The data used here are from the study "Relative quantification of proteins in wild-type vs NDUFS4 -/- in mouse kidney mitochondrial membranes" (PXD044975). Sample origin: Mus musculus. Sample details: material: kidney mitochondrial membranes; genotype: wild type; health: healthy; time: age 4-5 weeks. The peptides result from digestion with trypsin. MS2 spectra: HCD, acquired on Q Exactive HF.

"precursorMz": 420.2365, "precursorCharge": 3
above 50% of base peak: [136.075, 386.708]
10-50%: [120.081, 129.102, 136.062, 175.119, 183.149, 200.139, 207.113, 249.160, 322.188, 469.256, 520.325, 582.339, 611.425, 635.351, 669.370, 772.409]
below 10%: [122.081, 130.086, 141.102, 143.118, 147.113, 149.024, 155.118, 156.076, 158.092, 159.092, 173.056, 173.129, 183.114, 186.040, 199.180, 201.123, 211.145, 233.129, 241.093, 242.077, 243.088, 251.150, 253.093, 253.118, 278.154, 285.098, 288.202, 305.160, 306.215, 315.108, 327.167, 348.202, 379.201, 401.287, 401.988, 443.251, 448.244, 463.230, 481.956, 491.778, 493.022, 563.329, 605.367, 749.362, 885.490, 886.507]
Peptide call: IYPLHDVFVR [95%]
Modifications: none
Theoretical neutral mass: 1257.6870 Da
Matched intensity: 54%
Order not fixed by the main ion series: I1-Y2, V7-V9
Marked peaks: 120.081 immonium F | 136.075 immonium Y | 158.092 y1-NH3 | 175.119 y1 | 183.149 int(PL-CO) | 211.145 int(PL) | 249.160 a2 | 251.150 int(LH) | 253.093 int(HD) | 348.202 int(PLH) | 386.708 y6^2 | 443.251 y7^2 | 463.230 int(PLHD) | 491.778 y8^2 | 520.325 y4 | 635.351 y5 | 772.409 y6 | 885.490 y7